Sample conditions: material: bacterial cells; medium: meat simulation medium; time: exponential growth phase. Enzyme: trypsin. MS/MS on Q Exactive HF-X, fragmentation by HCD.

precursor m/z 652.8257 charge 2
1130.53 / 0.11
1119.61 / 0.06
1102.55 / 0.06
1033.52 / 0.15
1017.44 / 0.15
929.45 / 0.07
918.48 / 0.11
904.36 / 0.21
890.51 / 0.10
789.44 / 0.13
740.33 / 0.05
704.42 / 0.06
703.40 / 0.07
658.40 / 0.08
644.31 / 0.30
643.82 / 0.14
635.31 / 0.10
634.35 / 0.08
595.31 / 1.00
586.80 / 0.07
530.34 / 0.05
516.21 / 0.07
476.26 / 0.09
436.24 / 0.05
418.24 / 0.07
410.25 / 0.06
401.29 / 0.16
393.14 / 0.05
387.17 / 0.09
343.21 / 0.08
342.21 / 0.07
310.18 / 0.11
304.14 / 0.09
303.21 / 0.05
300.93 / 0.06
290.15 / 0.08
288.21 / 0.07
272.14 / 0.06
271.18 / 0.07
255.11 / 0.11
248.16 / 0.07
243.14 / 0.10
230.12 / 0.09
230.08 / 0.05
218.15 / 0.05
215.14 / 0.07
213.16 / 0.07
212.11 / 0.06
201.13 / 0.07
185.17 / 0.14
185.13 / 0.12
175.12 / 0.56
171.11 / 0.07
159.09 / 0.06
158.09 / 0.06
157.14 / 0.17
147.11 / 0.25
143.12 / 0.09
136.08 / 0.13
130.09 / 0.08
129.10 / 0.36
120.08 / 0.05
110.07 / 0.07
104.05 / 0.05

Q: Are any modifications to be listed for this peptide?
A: Nope.

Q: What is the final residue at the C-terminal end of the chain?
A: Arginine [R].

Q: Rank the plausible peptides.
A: DRDEMQELIR, 99%

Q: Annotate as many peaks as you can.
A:
104.05	imm. M
158.09	y1-NH3
175.12	y1
215.14	internal-EL-CO
243.14	internal-EL
255.11	b2-NH3
271.18	y2-NH3
272.14	b2
288.21	y2
387.17	b3
401.29	y3
516.21	b4
530.34	y4
586.80	y9-NH3^2+
595.31	y9^2+
643.82	prec-H2O^2+
644.31	prec-NH3^2+
658.40	y5
789.44	y6
904.36	b7
918.48	y7
1017.44	b8
1033.52	y8
1130.53	b9

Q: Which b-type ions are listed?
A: b2, b3, b4, b7, b8 and b9.

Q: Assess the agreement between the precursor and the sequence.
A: Calculation gives m/z 652.8168, hence an error of +13.6 ppm.